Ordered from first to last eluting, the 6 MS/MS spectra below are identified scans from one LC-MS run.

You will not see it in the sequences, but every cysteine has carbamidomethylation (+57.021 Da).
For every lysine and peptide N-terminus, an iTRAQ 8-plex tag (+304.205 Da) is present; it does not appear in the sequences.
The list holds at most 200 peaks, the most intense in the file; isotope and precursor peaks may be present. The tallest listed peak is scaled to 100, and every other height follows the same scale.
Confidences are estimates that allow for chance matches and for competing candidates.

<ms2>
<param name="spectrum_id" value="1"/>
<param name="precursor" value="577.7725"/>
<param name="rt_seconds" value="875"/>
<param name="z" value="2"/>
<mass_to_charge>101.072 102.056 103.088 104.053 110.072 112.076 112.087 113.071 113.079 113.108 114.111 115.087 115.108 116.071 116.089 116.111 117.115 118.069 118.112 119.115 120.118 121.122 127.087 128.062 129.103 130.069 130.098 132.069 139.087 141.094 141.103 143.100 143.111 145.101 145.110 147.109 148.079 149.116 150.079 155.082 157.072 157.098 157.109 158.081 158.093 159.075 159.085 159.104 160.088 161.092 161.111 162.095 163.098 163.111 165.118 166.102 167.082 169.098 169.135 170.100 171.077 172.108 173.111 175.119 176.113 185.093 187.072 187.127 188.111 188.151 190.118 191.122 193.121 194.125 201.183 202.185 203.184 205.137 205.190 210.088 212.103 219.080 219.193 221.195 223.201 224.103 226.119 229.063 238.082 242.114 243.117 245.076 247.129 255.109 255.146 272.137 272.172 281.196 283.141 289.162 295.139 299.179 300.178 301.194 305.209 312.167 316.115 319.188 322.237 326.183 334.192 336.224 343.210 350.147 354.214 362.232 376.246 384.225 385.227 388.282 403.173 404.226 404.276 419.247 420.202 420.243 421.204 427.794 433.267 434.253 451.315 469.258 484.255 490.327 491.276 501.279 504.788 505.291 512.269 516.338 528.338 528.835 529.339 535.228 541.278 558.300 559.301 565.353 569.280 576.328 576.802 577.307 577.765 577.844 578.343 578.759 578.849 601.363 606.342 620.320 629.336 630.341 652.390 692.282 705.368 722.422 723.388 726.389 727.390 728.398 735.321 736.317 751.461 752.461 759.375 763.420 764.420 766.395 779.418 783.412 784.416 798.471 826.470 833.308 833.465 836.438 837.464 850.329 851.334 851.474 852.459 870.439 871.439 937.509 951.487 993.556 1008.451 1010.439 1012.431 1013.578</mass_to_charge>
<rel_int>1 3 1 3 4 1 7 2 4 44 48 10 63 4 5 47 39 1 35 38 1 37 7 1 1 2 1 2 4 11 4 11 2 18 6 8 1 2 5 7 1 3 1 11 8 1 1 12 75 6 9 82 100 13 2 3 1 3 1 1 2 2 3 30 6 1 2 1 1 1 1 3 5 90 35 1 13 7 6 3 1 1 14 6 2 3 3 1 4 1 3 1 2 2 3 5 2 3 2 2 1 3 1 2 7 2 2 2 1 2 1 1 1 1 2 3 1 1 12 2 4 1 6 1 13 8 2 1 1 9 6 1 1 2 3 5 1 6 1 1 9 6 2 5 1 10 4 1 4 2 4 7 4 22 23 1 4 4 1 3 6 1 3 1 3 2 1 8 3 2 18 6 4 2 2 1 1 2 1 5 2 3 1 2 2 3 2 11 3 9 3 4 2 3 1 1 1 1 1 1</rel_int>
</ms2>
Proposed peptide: DAEDMNR [90%]
Molecular formula: C38[13C]7H75N14[15N]O18S
Cleavages seen: 6 of 6
Protein: Laminin subunit alpha-4 (LAMA4, Q16363)
Species: Homo sapiens
Observed mass: 1153.530 Da
Assignments: 175.12 y1 | 289.16 y2 | 420.20 y3 | 535.23 y4 | 735.32 y6 | 420.24 b1 | 491.28 b2 | 620.32 b3 | 157.11 y1-H2O | 158.09 y1-NH3 | 272.14 y2-NH3 | 403.17 y3-NH3 | 102.06 immonium E | 104.05 immonium M | 112.09 immonium R-NH3 | 113.11 tag reporter | 114.11 tag reporter | 115.11 tag reporter | 116.11 tag reporter | 117.12 tag reporter | 118.11 tag reporter | 119.12 tag reporter | 120.12 tag reporter | 121.12 tag reporter | 421.20 y3 isotope

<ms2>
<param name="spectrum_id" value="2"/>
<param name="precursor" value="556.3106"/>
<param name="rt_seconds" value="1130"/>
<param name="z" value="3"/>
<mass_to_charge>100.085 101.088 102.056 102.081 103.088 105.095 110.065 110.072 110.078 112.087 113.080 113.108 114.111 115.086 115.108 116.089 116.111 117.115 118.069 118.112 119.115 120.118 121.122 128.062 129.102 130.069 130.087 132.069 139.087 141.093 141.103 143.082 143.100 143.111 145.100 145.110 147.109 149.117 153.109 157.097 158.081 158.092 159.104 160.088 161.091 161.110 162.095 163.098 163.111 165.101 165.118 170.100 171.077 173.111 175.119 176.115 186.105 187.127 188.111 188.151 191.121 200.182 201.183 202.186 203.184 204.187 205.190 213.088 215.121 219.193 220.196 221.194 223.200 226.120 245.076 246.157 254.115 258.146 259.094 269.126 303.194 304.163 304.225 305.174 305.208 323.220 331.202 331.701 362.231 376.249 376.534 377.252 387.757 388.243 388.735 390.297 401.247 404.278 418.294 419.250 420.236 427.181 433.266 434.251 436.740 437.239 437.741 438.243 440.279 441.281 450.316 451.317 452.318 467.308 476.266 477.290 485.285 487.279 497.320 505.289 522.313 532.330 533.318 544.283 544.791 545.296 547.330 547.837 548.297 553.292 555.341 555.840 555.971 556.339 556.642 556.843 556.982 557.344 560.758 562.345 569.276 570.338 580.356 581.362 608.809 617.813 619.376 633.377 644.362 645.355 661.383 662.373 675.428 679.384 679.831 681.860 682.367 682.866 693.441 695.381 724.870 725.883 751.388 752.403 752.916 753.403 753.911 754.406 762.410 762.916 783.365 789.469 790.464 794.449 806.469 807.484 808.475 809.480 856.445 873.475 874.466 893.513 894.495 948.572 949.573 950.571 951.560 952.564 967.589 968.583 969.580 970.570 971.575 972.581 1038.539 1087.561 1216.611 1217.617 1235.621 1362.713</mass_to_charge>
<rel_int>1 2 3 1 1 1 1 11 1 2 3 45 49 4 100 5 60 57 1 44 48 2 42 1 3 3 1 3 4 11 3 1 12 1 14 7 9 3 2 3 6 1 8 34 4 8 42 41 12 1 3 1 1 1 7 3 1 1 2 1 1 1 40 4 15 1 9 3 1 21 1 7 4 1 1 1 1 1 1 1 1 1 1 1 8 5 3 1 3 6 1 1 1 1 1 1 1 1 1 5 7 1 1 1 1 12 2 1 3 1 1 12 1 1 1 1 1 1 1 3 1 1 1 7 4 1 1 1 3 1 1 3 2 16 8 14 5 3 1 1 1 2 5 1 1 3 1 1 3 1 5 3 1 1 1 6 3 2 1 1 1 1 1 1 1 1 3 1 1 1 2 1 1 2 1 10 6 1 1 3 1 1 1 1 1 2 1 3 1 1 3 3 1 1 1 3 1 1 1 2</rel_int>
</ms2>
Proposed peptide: AERPDVDEK [90%]
Molecular formula: C57[13C]14H119N19[15N]2O24
Cleavages seen: 7 of 8
Protein: Cytoplasmic dynein 1 heavy chain 1 (DYNC1H1, Q14204)
Species: Homo sapiens
Observed mass: 1665.910 Da
Assignments: 451.32 y1 | 580.36 y2 | 695.38 y3 | 794.45 y4 | 376.25 b1 | 505.29 b2 | 661.38 b3 | 331.20 b3^2+ | 873.48 b5 | 437.24 b5^2+ | 1087.56 b7 | 544.28 b7^2+ | 1216.61 b8 | 608.81 b8^2+ | 562.35 y2-H2O | 487.28 b2-H2O | 644.36 b3-NH3 | 856.45 b5-NH3 | 477.29 a2 | 102.06 immonium E | 112.09 immonium R-NH3 | 113.11 tag reporter | 114.11 tag reporter | 115.11 tag reporter | 116.11 tag reporter | 117.12 tag reporter | 118.11 tag reporter | 119.12 tag reporter | 120.12 tag reporter | 121.12 tag reporter | 331.70 b3^2+ isotope | 377.25 b1 isotope | 437.74 b5^2+ isotope | 438.24 b5^2+ 2nd isotope | 452.32 y1 isotope | 581.36 y2 isotope | 1217.62 b8 isotope

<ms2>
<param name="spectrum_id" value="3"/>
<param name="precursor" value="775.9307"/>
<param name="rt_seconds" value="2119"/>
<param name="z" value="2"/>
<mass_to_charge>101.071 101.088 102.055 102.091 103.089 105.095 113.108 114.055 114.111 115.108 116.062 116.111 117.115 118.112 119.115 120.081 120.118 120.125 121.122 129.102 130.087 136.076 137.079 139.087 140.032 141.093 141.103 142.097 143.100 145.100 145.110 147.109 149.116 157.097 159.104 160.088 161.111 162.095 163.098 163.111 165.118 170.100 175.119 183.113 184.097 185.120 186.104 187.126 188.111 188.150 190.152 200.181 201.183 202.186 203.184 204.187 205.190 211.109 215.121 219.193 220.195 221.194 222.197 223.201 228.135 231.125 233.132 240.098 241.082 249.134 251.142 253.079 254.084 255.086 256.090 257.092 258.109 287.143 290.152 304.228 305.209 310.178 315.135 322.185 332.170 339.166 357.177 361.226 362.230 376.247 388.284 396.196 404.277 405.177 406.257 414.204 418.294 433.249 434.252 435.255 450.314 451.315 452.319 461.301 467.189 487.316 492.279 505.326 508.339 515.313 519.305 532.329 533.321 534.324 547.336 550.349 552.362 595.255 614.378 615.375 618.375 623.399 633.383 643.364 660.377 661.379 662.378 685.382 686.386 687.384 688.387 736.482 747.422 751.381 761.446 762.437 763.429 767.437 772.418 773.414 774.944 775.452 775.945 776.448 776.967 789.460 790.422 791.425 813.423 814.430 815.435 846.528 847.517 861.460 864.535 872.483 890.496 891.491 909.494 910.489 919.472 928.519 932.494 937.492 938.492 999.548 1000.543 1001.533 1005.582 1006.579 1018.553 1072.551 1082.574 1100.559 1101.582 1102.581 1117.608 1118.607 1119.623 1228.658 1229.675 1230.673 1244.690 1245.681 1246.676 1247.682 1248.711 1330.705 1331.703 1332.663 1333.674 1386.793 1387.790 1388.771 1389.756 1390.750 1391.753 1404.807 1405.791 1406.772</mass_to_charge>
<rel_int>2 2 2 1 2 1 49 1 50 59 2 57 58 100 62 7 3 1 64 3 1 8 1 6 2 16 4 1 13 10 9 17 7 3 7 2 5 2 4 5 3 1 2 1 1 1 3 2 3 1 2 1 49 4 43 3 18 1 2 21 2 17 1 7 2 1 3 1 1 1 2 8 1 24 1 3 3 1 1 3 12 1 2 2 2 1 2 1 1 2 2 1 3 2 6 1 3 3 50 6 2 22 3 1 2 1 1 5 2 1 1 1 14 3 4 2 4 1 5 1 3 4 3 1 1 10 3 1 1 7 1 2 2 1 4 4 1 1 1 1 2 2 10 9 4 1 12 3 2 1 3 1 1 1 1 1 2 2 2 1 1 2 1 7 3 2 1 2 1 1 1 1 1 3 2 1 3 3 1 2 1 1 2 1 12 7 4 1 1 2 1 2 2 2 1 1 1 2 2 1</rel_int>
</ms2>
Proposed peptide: EVQEFYK [99%]
Molecular formula: C58[13C]14H111N15[15N]2O20
Cleavages seen: 6 of 6
Protein: CD9 antigen (CD9, P21926)
Species: Homo sapiens
Observed mass: 1549.847 Da
Assignments: 451.32 y1 | 614.38 y2 | 761.45 y3 | 890.50 y4 | 1018.55 y5 | 1117.61 y6 | 434.25 b1 | 533.32 b2 | 661.38 b3 | 790.42 b4 | 937.49 b5 | 1100.56 b6 | 872.48 y4-H2O | 1001.53 y5-NH3 | 515.31 b2-H2O | 643.36 b3-H2O | 772.42 b4-H2O | 919.47 b5-H2O | 406.26 a1 | 505.33 a2 | 633.38 a3 | 909.49 a5 | 1072.55 a6 | 339.17 internal VQE-H2O | 357.18 internal VQE | 405.18 internal QEF | 101.07 immonium Q | 102.06 immonium E | 136.08 immonium Y | 305.21 tag ion | 113.11 tag reporter | 114.11 tag reporter | 115.11 tag reporter | 116.11 tag reporter | 117.12 tag reporter | 118.11 tag reporter | 119.12 tag reporter | 120.12 tag reporter | 121.12 tag reporter | 137.08 immonium Y isotope | 435.26 b1 isotope | 452.32 y1 isotope | 534.32 b2 isotope | 662.38 b3 isotope | 773.41 b4-H2O isotope | 791.43 b4 isotope | 938.49 b5 isotope | 1118.61 y6 isotope

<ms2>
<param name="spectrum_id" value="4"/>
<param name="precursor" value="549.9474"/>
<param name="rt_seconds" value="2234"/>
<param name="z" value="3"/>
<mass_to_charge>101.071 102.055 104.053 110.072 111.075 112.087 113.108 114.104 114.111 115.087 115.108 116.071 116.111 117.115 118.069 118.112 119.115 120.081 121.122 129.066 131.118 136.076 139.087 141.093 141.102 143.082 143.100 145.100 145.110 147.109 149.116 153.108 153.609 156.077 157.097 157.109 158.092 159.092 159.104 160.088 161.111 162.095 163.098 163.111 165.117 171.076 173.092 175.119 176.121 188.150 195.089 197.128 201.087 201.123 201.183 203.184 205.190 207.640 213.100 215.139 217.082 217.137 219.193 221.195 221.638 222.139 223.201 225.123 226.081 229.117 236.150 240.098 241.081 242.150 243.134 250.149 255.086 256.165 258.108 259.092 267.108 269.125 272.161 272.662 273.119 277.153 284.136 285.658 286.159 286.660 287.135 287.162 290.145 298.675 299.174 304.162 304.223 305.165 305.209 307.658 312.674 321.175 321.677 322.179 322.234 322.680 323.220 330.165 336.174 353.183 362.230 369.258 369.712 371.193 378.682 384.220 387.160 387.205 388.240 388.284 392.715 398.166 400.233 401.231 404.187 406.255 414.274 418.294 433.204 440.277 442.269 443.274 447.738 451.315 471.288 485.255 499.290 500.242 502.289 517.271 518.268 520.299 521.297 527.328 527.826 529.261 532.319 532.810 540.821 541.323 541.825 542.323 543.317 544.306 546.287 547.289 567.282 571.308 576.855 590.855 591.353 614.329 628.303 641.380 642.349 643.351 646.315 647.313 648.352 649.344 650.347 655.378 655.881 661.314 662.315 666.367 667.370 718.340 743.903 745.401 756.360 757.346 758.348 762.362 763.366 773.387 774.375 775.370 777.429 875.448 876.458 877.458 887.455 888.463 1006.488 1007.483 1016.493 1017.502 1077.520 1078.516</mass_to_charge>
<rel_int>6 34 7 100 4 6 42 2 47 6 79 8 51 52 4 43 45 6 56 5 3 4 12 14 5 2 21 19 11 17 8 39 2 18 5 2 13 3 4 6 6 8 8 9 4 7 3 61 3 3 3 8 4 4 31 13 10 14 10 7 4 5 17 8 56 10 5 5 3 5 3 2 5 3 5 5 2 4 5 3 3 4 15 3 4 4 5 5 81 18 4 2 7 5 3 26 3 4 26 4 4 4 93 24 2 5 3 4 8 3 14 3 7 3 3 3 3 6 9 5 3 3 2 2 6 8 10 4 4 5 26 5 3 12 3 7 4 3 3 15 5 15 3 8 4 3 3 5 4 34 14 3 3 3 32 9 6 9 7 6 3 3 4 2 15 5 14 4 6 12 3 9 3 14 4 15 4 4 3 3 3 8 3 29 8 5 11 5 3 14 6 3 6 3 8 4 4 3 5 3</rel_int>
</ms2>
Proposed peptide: HEAMITDLEER [99%]
Molecular formula: C62[13C]7H114N19[15N]O24S
Cleavages seen: 10 of 10
Protein: Myosin-9 (MYH9, P35579)
Species: Homo sapiens
Observed mass: 1646.820 Da
Assignments: 175.12 y1 | 304.16 y2 | 433.20 y3 | 546.29 y4 | 661.31 y5 | 762.36 y6 | 875.45 y7 | 1006.49 y8 | 1077.52 y9 | 442.27 b1 | 221.64 b1^2+ | 571.31 b2 | 286.16 b2^2+ | 642.35 b3 | 321.68 b3^2+ | 773.39 b4 | 387.21 b4^2+ | 157.11 y1-H2O | 158.09 y1-NH3 | 287.14 y2-NH3 | 529.26 y4-NH3 | 277.15 b2-H2O^2+ | 312.67 b3-H2O^2+ | 485.26 b6-H2O^2+ | 414.27 a1 | 543.32 a2 | 745.40 a4 | 173.09 internal EA-CO | 197.13 internal IT-H2O | 201.09 internal EA | 201.12 internal DL-CO | 215.14 internal IT | 217.08 internal TD | 225.12 internal LE-H2O | 229.12 internal DL | 241.08 internal EE-H2O | 243.13 internal LE | 259.09 internal EE | 330.17 internal ITD | 102.06 immonium E | 104.05 immonium M | 110.07 immonium H | 112.09 immonium R-NH3 | 113.11 tag reporter | 114.10 tag reporter | 114.11 tag reporter | 115.11 tag reporter | 116.11 tag reporter | 117.12 tag reporter | 118.11 tag reporter | 119.12 tag reporter | 121.12 tag reporter | 111.08 immonium H isotope | 176.12 y1 isotope | 222.14 b1^2+ isotope | 286.66 b2^2+ isotope | 287.16 b2^2+ 2nd isotope | 305.17 y2 isotope | 322.18 b3^2+ isotope | 322.68 b3^2+ 2nd isotope | 443.27 b1 isotope | 547.29 y4 isotope | 643.35 b3 isotope | 662.32 y5 isotope | 763.37 y6 isotope | 876.46 y7 isotope | 877.46 y7 2nd isotope | 1007.48 y8 isotope | 1078.52 y9 isotope
Probable second peptide in the scan: TNEKVELQELNDR (4+, m/z 549.81): 290.15 y2 | 404.19 y3 | 517.27 y4 | 520.30 b2 | 646.32 y5 | 649.34 b3 | 774.38 y6 | 887.46 y7 | 1016.49 y8

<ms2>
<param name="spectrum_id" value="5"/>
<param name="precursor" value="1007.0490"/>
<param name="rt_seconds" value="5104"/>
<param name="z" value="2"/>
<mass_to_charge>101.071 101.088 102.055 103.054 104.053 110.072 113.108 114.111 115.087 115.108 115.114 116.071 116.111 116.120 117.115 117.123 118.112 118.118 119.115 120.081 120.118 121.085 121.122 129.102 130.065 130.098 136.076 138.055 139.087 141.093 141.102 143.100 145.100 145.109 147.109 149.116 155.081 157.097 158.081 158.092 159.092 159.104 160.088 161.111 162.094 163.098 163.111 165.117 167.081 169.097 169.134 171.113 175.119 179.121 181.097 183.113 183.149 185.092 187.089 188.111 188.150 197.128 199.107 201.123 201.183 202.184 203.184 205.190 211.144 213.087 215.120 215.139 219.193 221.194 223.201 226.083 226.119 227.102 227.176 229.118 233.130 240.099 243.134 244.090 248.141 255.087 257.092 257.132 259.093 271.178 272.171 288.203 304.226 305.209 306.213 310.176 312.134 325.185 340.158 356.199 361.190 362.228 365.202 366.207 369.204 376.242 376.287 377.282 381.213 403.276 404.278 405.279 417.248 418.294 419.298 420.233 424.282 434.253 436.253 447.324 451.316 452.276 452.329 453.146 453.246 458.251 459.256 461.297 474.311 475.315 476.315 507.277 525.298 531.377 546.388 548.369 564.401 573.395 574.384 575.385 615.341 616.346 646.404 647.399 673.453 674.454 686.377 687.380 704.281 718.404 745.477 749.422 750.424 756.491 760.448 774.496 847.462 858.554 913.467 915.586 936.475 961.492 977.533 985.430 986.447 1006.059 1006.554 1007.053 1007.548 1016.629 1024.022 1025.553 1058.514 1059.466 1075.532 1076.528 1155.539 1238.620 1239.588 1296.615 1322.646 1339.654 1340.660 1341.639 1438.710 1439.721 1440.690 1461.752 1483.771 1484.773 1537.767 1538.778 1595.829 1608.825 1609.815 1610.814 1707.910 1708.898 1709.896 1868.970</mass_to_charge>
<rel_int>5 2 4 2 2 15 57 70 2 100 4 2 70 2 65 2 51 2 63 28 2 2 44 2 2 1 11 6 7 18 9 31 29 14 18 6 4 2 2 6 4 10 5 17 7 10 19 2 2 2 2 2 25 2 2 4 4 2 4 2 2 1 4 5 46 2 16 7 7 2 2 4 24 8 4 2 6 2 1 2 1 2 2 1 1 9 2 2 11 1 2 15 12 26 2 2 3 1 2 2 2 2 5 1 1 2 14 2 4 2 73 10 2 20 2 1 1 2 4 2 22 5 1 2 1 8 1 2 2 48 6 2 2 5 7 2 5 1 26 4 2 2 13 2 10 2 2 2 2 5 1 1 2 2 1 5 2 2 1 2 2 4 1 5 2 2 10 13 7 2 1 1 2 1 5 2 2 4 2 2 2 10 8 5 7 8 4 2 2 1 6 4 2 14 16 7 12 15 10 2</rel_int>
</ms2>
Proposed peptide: VAVVTYNNEVTTEIR with an M+1 precursor [90%]
Molecular formula: C81[13C]7H146N23[15N]O29
Cleavages seen: 12 of 14
Observed mass: 2012.083 Da (M+1 peak)
Assignments: 175.12 y1 | 288.20 y2 | 417.25 y3 | 718.40 y6 | 847.46 y7 | 961.49 y8 | 1075.53 y9 | 1238.62 y10 | 1339.65 y11 | 1438.71 y12 | 1537.77 y13 | 1608.83 y14 | 404.28 b1 | 475.32 b2 | 574.38 b3 | 673.45 b4 | 774.50 b5 | 1595.83 b12 | 158.09 y1-NH3 | 271.18 y2-NH3 | 1058.51 y9-NH3 | 756.49 b5-H2O | 376.29 a1 | 447.32 a2 | 546.39 a3 | 1006.55 prec^2+ | 102.06 immonium E | 136.08 immonium Y | 305.21 tag ion | 113.11 tag reporter | 114.11 tag reporter | 115.11 tag reporter | 115.11 tag reporter | 116.11 tag reporter | 116.12 tag reporter | 117.12 tag reporter | 117.12 tag reporter | 118.11 tag reporter | 118.12 tag reporter | 119.12 tag reporter | 120.12 tag reporter | 121.12 tag reporter | 306.21 tag ion isotope | 405.28 b1 isotope | 476.32 b2 isotope | 575.39 b3 isotope | 674.45 b4 isotope | 1007.05 prec^2+ isotope | 1007.55 prec^2+ 2nd isotope | 1076.53 y9 isotope | 1340.66 y11 isotope | 1439.72 y12 isotope | 1538.78 y13 isotope | 1609.82 y14 isotope | 1610.81 y14 2nd isotope

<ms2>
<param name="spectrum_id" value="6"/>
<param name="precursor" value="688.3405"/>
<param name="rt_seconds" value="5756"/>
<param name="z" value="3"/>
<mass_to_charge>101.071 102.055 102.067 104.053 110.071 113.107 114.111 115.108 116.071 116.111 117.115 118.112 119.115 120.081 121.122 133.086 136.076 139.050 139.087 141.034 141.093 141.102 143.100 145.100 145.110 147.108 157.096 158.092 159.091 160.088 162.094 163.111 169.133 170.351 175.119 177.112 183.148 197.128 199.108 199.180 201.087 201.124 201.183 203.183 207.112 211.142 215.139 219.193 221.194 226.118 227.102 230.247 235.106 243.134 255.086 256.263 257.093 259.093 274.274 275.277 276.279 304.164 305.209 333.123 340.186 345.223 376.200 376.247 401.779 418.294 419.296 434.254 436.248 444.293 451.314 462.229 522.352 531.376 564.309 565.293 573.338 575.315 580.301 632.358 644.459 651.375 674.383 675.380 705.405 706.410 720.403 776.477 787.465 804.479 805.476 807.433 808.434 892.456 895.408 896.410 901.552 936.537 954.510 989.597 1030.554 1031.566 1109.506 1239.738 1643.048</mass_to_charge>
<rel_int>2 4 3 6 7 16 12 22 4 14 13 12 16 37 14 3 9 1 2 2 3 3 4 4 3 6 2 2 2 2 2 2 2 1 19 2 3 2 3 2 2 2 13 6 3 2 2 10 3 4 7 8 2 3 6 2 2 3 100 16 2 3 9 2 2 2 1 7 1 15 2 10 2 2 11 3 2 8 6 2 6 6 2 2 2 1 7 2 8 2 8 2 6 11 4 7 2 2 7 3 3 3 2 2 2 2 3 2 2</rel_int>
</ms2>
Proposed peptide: EMTDGGVDFSFEVIGR [99%]
Molecular formula: C83[13C]7H139N22[15N]O30S
Cleavages seen: 10 of 15
Observed mass: 2062.000 Da
Assignments: 175.12 y1 | 345.22 y3 | 444.29 y4 | 573.34 y5 | 720.40 y6 | 807.43 y7 | 954.51 y8 | 434.25 b1 | 565.29 b2 | 895.41 b6 | 1109.51 b8 | 158.09 y1-NH3 | 102.06 immonium E | 104.05 immonium M | 305.21 tag ion | 113.11 tag reporter | 114.11 tag reporter | 115.11 tag reporter | 116.11 tag reporter | 117.12 tag reporter | 118.11 tag reporter | 119.12 tag reporter | 121.12 tag reporter | 808.43 y7 isotope | 896.41 b6 isotope

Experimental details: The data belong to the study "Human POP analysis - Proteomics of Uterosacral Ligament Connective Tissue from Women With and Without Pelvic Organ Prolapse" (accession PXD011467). Sampled organism(s): Homo sapiens. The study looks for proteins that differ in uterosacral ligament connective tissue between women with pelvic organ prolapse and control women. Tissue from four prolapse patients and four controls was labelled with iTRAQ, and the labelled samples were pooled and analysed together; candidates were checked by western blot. Conditions of this sample: material: uterosacral ligament connective tissue. Digestion of the proteins employed trypsin. Instrument of acquisition: Q Exactive.